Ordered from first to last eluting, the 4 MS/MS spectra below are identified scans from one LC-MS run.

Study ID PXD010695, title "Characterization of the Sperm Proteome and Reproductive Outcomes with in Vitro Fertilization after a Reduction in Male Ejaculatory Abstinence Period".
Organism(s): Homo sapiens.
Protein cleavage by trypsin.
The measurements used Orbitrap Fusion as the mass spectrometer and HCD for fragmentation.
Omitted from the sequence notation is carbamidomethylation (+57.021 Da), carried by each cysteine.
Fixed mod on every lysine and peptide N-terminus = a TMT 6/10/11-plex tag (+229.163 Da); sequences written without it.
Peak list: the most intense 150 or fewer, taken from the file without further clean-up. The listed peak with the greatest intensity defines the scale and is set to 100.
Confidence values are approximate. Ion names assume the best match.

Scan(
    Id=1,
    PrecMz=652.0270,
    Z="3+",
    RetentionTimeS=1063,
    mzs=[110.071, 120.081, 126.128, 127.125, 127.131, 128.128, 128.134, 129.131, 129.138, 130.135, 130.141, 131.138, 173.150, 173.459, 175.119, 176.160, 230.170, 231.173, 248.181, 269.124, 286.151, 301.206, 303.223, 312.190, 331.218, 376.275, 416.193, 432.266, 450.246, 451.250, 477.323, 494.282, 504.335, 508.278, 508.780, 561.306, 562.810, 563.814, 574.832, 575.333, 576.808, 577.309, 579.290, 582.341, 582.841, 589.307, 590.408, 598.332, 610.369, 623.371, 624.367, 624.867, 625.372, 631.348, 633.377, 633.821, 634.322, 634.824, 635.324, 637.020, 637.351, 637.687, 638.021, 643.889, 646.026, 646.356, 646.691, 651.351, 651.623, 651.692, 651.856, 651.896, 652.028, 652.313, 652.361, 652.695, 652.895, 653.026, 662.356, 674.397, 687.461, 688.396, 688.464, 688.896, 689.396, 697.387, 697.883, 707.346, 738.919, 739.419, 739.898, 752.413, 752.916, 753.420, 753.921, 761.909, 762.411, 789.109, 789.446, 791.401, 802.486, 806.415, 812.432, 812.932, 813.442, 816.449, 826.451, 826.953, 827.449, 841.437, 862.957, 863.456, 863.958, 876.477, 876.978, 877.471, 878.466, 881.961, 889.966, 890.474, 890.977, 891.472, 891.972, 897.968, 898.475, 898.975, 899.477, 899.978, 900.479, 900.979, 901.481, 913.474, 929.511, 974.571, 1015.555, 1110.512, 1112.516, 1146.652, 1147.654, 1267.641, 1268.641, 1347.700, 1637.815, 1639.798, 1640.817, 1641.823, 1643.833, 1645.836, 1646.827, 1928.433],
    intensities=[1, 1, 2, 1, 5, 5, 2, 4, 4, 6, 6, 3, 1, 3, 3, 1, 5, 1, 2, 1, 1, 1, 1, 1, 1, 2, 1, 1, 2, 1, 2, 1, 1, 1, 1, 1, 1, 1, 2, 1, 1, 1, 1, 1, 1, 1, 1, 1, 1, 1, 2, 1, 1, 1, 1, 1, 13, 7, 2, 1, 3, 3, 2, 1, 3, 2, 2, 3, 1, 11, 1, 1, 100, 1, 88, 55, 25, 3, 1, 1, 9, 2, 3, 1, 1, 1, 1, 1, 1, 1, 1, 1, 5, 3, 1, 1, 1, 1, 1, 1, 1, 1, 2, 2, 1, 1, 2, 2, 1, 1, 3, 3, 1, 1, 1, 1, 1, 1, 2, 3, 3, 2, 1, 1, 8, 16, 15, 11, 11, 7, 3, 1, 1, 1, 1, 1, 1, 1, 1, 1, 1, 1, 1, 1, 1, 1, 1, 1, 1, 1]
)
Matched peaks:
  120.081 Imm-F
  126.128 reporter
  127.125 reporter
  127.131 reporter
  128.128 reporter
  128.134 reporter
  129.131 reporter
  129.138 reporter
  130.135 reporter
  130.141 reporter
  131.138 reporter
  175.119 y1
  230.170 whole tag
  231.173 whole tag isotope
  286.151 y2-NH3
  303.223 a1
  331.218 b1
  432.266 b2
  450.246 y3
  451.250 y3 isotope
  561.306 b3
  574.832 b6++
  575.333 b6++ isotope
  579.290 y4
  582.341 y7++
  582.841 y7++ isotope
  624.367 b7++
  624.867 b7++ isotope
  625.372 b7++ 2nd isotope
  646.026 p-H2O+++
  646.356 p-H2O+++ isotope
  646.691 p-H2O+++ 2nd isotope
  652.028 p+++
  652.361 p+++ isotope
  652.695 p+++ 2nd isotope
  653.026 p+++ 3rd isotope
  662.356 b4
  688.396 b8++
  688.896 b8++ isotope
  689.396 b8++ 2nd isotope
  697.387 y9++
  697.883 y9++ isotope
  707.346 y5
  752.916 b9++
  753.420 b9++ isotope
  753.921 b9++ 2nd isotope
  761.909 y10++
  762.411 y10++ isotope
  791.401 b5
  806.415 y6
  812.432 y11++
  812.932 y11++ isotope
  826.451 b10++
  826.953 b10++ isotope
  827.449 b10++ 2nd isotope
  881.961 b11-NH3++
  890.474 b11++
  890.977 b11++ isotope
  891.472 b11++ 2nd isotope
  891.972 b11++ 3rd isotope
  1146.652 y7-NH3
Call: TTETEKVQEFQR (prob. 99%)
Formula: C79[13C]8H142N20[15N]2O28; Calculated mass: 1953.0573 Da; Precursor mass error: +1.0 ppm; Precursor neutral mass: 1953.059 Da

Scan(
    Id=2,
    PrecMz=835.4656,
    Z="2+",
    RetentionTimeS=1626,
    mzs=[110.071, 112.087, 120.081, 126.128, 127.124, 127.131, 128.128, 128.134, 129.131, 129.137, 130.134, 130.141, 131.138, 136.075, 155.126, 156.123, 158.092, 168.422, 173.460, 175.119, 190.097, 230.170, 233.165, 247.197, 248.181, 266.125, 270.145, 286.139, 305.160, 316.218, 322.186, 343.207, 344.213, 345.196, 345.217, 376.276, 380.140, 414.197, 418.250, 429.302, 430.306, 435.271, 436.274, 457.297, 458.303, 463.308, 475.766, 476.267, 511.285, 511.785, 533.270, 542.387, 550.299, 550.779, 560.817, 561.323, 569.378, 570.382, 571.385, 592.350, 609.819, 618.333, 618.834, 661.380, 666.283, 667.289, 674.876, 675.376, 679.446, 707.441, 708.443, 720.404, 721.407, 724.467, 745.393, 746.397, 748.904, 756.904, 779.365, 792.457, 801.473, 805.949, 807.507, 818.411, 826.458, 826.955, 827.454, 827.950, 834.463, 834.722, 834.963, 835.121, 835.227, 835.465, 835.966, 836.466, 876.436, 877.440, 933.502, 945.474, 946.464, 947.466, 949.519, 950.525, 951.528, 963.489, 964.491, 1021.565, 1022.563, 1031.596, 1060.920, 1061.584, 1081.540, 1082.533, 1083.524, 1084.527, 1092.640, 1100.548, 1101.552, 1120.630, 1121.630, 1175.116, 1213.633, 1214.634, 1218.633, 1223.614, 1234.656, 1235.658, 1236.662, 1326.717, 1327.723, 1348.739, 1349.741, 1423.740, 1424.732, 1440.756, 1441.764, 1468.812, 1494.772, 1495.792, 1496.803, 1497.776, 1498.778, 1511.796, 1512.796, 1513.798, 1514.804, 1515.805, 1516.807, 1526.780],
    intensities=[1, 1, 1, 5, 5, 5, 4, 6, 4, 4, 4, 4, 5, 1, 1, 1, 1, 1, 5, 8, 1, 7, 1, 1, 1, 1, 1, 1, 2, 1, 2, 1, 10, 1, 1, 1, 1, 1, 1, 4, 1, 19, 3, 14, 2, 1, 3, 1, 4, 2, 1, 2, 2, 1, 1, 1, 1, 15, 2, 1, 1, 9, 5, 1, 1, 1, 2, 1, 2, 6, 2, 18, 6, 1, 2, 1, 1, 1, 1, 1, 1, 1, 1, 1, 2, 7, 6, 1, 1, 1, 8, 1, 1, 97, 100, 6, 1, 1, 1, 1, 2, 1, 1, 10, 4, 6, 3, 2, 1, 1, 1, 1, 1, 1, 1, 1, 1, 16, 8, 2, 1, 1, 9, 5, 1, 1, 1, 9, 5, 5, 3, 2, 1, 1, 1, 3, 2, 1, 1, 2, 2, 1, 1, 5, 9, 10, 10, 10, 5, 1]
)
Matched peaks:
  110.071 Imm-H
  112.087 Imm-R-NH3
  120.081 Imm-F
  126.128 reporter
  127.124 reporter
  127.131 reporter
  128.128 reporter
  128.134 reporter
  129.131 reporter
  129.137 reporter
  130.134 reporter
  130.141 reporter
  131.138 reporter
  158.092 y1-NH3
  175.119 y1
  230.170 whole tag
  266.125 internal-HQ
  286.139 internal-DAV
  305.160 y2-NH3
  316.218 a1
  322.186 y2
  344.213 b1
  345.217 b1 isotope
  414.197 internal-QDAV
  418.250 y3-NH3
  429.302 a2
  430.306 a2 isotope
  435.271 y3
  436.274 y3 isotope
  457.297 b2
  458.303 b2 isotope
  475.766 b6++
  476.267 b6++ isotope
  511.285 b7++
  511.785 b7++ isotope
  533.270 y4-NH3
  542.387 a3
  550.299 y4
  550.779 y9++
  560.817 b8++
  561.323 b8++ isotope
  570.382 b3
  571.385 b3 isotope
  609.819 b9-NH3++
  618.333 b9++
  618.834 b9++ isotope
  674.876 b10++
  675.376 b10++ isotope
  679.446 a4
  707.441 b4
  708.443 b4 isotope
  720.404 y6
  721.407 y6 isotope
  818.411 y7-NH3
  826.458 p-H2O++
  826.955 p-NH3++
  827.454 p-NH3++ isotope
  827.950 p-NH3++ 2nd isotope
  835.465 p++
  835.966 p++ isotope
  836.466 p++ 2nd isotope
  933.502 b6-NH3
  945.474 y8-H2O
  946.464 y8-NH3
  947.466 y8-NH3 isotope
  950.525 b6
  951.528 b6 isotope
  963.489 y8
  964.491 y8 isotope
  1021.565 b7
  1022.563 b7 isotope
  1083.524 y9-NH3
  1084.527 y9-NH3 isotope
  1092.640 a8
  1100.548 y9
  1101.552 y9 isotope
  1120.630 b8
  1121.630 b8 isotope
  1213.633 y10
  1214.634 y10 isotope
  1218.633 b9-NH3
  1235.658 b9
  1236.662 b9 isotope
  1326.717 y11
  1327.723 y11 isotope
  1348.739 b10
  1349.741 b10 isotope
Call: NLLHQDAVDLFR (prob. 99%)
Formula: C72[13C]4H121N20[15N]O21; Calculated mass: 1668.9150 Da; Precursor mass error: +1.0 ppm; Precursor neutral mass: 1668.917 Da
Likely also present: GEVTEMFSYEESNPKDPAAVTESK, charge 4, m/z 833.93; its peaks: y1 376.276, y2 463.308, y3 592.350, b5 745.393, b6 876.436, y8 1031.596

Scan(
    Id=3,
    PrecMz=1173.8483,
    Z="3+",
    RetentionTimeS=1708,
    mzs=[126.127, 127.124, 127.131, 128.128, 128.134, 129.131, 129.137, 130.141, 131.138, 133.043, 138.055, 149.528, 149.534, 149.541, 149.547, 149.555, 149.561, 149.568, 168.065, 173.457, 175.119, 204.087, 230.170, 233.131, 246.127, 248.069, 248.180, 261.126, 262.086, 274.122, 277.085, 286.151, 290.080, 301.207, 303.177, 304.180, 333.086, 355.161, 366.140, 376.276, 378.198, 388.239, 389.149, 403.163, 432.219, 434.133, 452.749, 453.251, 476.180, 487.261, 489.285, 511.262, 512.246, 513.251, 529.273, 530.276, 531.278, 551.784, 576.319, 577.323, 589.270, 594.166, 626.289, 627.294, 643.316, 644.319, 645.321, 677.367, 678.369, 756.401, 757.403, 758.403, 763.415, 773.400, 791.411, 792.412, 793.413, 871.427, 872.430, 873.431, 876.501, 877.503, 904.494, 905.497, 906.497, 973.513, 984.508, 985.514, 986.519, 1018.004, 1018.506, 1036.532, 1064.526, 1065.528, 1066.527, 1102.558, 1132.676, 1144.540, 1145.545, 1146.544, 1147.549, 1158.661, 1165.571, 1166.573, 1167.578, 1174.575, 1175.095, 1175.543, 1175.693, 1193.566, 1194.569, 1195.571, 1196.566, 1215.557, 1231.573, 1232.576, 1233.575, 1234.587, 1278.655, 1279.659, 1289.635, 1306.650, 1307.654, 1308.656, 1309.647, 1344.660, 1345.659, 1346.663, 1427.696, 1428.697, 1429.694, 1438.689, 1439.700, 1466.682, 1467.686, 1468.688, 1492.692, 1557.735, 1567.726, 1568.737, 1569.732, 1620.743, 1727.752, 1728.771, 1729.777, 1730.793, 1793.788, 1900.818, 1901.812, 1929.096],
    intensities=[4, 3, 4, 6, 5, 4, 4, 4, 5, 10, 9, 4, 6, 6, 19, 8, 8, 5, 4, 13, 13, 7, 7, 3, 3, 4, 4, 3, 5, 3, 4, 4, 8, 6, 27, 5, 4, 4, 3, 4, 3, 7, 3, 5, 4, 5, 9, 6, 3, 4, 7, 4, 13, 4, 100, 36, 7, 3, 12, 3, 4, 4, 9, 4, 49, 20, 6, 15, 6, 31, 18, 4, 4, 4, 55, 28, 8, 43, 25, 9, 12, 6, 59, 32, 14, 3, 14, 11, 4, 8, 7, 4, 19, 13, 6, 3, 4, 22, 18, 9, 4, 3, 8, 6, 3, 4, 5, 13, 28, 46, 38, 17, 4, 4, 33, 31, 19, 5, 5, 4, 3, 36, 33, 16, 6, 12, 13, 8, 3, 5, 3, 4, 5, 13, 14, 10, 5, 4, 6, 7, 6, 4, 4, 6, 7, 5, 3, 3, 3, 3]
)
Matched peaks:
  126.127 reporter
  127.124 reporter
  127.131 reporter
  128.128 reporter
  128.134 reporter
  129.131 reporter
  129.137 reporter
  130.141 reporter
  131.138 reporter
  133.043 Imm-C(cam)
  175.119 y1
  230.170 whole tag
  233.131 internal-M[Oxidation]L-CO
  246.127 internal-IC-CO
  248.069 internal-SC
  261.126 internal-M[Oxidation]L
  262.086 internal-CT
  274.122 internal-IC
  277.085 internal-EM[Oxidation]
  286.151 y2-NH3
  290.080 internal-CE
  301.207 b1
  303.177 y2
  304.180 y2 isotope
  333.086 internal-CGD
  355.161 internal-PEQ
  388.239 b2
  389.149 internal-CID
  403.163 internal-ICE
  432.219 y3
  434.133 internal-TCGD
  476.180 internal-SCID
  489.285 b3
  511.262 y4-H2O
  512.246 y4-NH3
  513.251 y4-NH3 isotope
  529.273 y4
  530.276 y4 isotope
  531.278 y4 2nd isotope
  576.319 b4
  577.323 b4 isotope
  626.289 y5-NH3
  627.294 y5-NH3 isotope
  643.316 y5
  644.319 y5 isotope
  645.321 y5 2nd isotope
  677.367 b5
  678.369 b5 isotope
  756.401 y6
  757.403 y6 isotope
  758.403 y6 2nd isotope
  763.415 a6
  773.400 b6-H2O
  791.411 b6
  792.412 b6 isotope
  793.413 b6 2nd isotope
  871.427 y7
  872.430 y7 isotope
  873.431 y7 2nd isotope
  876.501 a7
  877.503 a7 isotope
  904.494 b7
  905.497 b7 isotope
  906.497 b7 2nd isotope
  984.508 y8
  985.514 y8 isotope
  986.519 y8 2nd isotope
  1036.532 a8
  1064.526 b8
  1065.528 b8 isotope
  1066.527 b8 2nd isotope
  1144.540 y9
  1145.545 y9 isotope
  1146.544 y9 2nd isotope
  1147.549 y9 3rd isotope
  1165.571 a9
  1166.573 a9 isotope
  1167.578 a9 2nd isotope
  1193.566 b9
  1194.569 b9 isotope
  1195.571 b9 2nd isotope
  1196.566 b9 3rd isotope
  1231.573 y10
  1232.576 y10 isotope
  1233.575 y10 2nd isotope
  1234.587 y10 3rd isotope
  1278.655 a10
  1279.659 a10 isotope
  1289.635 b10-NH3
  1306.650 b10
  1307.654 b10 isotope
  1308.656 b10 2nd isotope
  1344.660 y11
  1345.659 y11 isotope
  1346.663 y11 2nd isotope
  1427.696 y12-CH4SO
  1428.697 y12-CH4SO isotope
  1429.694 y12-CH4SO 2nd isotope
  1438.689 a11
  1439.700 a11 isotope
  1466.682 b11
  1467.686 b11 isotope
  1468.688 b11 2nd isotope
  1567.726 b12
  1568.737 b12 isotope
  1569.732 b12 2nd isotope
  1620.743 y13
  1727.752 b13
Call: ASTSTNICELCTCGDEM[Oxidation]LSCIDLNPEQR (prob. 99%)
Formula: C136[13C]4H232N39[15N]O55S5; Calculated mass: 3518.5295 Da; Precursor mass error: -1.8 ppm; Precursor neutral mass: 3518.523 Da

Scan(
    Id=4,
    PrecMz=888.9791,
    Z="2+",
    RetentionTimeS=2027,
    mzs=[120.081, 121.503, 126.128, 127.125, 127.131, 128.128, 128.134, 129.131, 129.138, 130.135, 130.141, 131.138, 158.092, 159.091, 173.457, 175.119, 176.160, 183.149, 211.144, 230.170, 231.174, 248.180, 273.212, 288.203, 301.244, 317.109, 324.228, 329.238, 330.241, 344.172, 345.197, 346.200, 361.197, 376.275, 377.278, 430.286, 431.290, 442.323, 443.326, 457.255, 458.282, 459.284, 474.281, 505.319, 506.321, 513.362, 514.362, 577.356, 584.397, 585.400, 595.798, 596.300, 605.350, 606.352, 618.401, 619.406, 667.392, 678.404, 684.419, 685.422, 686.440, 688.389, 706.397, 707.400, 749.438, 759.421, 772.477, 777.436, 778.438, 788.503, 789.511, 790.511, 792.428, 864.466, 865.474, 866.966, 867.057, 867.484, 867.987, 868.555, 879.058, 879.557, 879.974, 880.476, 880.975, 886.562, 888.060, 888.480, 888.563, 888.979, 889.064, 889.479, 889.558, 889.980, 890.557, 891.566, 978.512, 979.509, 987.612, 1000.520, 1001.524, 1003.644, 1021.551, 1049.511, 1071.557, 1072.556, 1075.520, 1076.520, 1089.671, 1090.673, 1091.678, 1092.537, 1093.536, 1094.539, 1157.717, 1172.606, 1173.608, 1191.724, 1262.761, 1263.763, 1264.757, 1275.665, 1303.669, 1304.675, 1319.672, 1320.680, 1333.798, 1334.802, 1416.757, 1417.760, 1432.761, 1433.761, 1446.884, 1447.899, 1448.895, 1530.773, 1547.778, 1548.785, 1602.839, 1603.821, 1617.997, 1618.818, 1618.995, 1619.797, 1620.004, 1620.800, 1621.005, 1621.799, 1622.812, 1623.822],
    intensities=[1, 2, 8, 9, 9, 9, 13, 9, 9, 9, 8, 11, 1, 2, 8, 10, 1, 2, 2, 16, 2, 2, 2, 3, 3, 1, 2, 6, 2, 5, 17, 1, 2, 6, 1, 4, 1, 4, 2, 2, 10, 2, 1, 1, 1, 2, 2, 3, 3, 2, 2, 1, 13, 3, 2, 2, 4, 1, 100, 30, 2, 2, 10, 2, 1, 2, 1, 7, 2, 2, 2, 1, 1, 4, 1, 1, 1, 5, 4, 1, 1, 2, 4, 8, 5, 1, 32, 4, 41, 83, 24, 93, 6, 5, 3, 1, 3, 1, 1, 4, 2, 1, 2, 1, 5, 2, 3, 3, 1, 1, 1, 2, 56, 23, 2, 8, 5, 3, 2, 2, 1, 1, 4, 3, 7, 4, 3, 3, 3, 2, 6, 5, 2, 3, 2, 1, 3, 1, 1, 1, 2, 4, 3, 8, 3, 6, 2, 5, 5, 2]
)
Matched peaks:
  120.081 Imm-F
  126.128 reporter
  127.125 reporter
  127.131 reporter
  128.128 reporter
  128.134 reporter
  129.131 reporter
  129.138 reporter
  130.135 reporter
  130.141 reporter
  131.138 reporter
  158.092 y1-NH3
  159.091 Imm-W
  175.119 y1
  183.149 internal-PL-CO
  211.144 internal-PL
  230.170 whole tag
  231.174 whole tag isotope
  317.109 internal-SND
  324.228 internal-PLL
  344.172 y2-NH3
  345.197 b1
  346.200 b1 isotope
  361.197 y2
  430.286 a2
  431.290 a2 isotope
  458.282 b2
  459.284 b2 isotope
  474.281 y3
  577.356 a3
  605.350 b3
  606.352 b3 isotope
  667.392 y5-NH3
  678.404 a4
  684.419 y5
  685.422 y5 isotope
  688.389 b4-H2O
  706.397 b4
  707.400 b4 isotope
  749.438 a5
  759.421 b5-H2O
  777.436 b5
  778.438 b5 isotope
  864.466 b6
  865.474 b6 isotope
  879.974 p-H2O++
  880.476 p-H2O++ isotope
  880.975 p-H2O++ 2nd isotope
  888.979 p++
  889.479 p++ isotope
  889.980 p++ 2nd isotope
  978.512 b7
  979.509 b7 isotope
  1000.520 y8
  1001.524 y8 isotope
  1071.557 y9
  1072.556 y9 isotope
  1075.520 b8-H2O
  1076.520 b8-H2O isotope
  1093.536 b8
  1094.539 b8 isotope
  1172.606 y10
  1173.608 y10 isotope
  1303.669 b10
  1304.675 b10 isotope
  1319.672 y11
  1320.680 y11 isotope
  1416.757 b11
  1417.760 b11 isotope
  1432.761 y12
  1433.761 y12 isotope
  1602.839 b12
Call: DLFTASNDPLLWR (prob. 99%)
Formula: C79[13C]4H126N19[15N]O23; Calculated mass: 1775.9409 Da; Precursor mass error: +1.5 ppm; Precursor neutral mass: 1775.944 Da
Likely also present: VLAATSLTGLLEK, charge 2, m/z 887.56; its peaks: y1 376.275, b2 442.323, y2 505.319, b3 513.362, b4 584.397, y3 618.401, b6 772.477, y5 788.503, y6 889.558, y8 1089.671